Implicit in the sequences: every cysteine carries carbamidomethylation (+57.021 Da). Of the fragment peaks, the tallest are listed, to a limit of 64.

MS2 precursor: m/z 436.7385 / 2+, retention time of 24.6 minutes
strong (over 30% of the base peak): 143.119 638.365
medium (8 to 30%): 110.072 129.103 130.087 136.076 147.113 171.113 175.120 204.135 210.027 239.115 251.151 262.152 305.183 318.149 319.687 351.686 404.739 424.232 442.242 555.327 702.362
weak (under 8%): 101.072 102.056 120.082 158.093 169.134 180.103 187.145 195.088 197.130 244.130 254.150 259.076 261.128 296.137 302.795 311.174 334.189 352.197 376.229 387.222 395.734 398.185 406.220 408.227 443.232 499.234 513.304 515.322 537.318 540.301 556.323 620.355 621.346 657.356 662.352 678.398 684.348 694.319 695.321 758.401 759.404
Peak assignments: 147.113 is y1 +K, 204.135 is y2 +G, 305.183 is y3 +T, 442.242 is y4 +H, 555.327 is y5 +L, 702.362 is y6 +M[Oxidation], 351.686 is y6²⁺, 408.227 is y7²⁺ +L, 171.113 is b2 +GL, 318.149 is b3 +M[Oxidation], 129.103 is y1-H2O, 130.087 is y1-NH3, 424.232 is y4-H2O, 537.318 is y5-H2O, 638.365 is y6-CH4SO, 684.348 is y6-H2O, 319.687 is y6-CH4SO²⁺, 376.229 is y7-CH4SO²⁺, 254.150 is b3-CH4SO, 143.119 is a2, 404.739 is parent-CH4SO²⁺, 239.115 is internal HT, 251.151 is internal LH, 261.128 is internal LM[Oxidation], 296.137 is internal HTG, 334.189 is internal LHT-H2O, 352.197 is internal LHT, 398.185 is internal M[Oxidation]LH, 499.234 is internal M[Oxidation]LHT, 110.072 is imm. H
Candidate: GLM[Oxidation]LHTGK, confident, 99%
PTMs: oxidation on M3; Cleavages seen: 7 of 7; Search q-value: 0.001; Specificity: one end was not made by the enzyme; Order not fixed by the main ion series: none

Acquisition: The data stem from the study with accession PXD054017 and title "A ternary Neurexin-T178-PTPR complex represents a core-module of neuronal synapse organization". Species listed for the study: Mus musculus and Rattus norvegicus. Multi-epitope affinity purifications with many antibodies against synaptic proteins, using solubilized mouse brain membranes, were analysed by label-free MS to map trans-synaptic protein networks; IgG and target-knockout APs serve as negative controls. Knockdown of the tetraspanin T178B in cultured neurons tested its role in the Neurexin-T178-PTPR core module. Protease used: trypsin. Fragmentation mode: HCD.